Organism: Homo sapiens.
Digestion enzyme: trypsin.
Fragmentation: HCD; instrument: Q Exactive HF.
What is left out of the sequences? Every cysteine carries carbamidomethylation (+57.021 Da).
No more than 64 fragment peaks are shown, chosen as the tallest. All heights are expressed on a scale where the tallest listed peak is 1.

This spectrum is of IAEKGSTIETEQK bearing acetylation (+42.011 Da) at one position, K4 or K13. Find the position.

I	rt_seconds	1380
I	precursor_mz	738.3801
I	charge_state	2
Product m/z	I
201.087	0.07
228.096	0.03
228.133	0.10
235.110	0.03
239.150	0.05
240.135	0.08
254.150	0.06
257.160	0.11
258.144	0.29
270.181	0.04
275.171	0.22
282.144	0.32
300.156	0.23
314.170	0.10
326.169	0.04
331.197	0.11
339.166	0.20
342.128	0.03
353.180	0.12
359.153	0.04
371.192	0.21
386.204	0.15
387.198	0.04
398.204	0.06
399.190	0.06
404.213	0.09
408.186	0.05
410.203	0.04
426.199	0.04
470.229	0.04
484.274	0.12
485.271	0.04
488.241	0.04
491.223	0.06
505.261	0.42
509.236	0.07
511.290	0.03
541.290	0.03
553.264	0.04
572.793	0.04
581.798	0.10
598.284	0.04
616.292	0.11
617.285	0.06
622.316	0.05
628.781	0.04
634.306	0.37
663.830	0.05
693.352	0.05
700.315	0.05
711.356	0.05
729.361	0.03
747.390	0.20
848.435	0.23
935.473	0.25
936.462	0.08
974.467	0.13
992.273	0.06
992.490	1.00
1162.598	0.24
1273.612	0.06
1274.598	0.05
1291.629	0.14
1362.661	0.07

Agreement with y4 at 505.261, y5 at 634.306 and y9 at 992.490 is found for K4 but not for K13. The modification lies on K4, hence IAEK[Acetyl]GSTIETEQK.

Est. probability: 90%
Fragment annotation: {"internal AE": 201.087, "internal K[Acetyl]G": 228.133, "y2-H2O": 257.160, "y2-NH3": 258.144, "y2": 275.171, "internal EK[Acetyl]-H2O": 282.144, "internal EK[Acetyl]": 300.156, "b3": 314.170, "internal AEK[Acetyl]-H2O": 353.180, "internal TEQ": 359.153, "internal AEK[Acetyl]": 371.192, "y3-H2O": 386.204, "y3": 404.213, "b4": 484.274, "y4-NH3": 488.241, "y4": 505.261, "b5": 541.290, "y10-H2O^2+": 572.793, "y10^2+": 581.798, "y5-H2O": 616.292, "y5-NH3": 617.285, "y5": 634.306, "b7-H2O": 711.356, "y6": 747.390, "y7": 848.435, "y8": 935.473, "y9-H2O": 974.467, "y9": 992.490, "y10": 1162.598, "y11-H2O": 1273.612, "y11-NH3": 1274.598, "y11": 1291.629, "y12": 1362.661}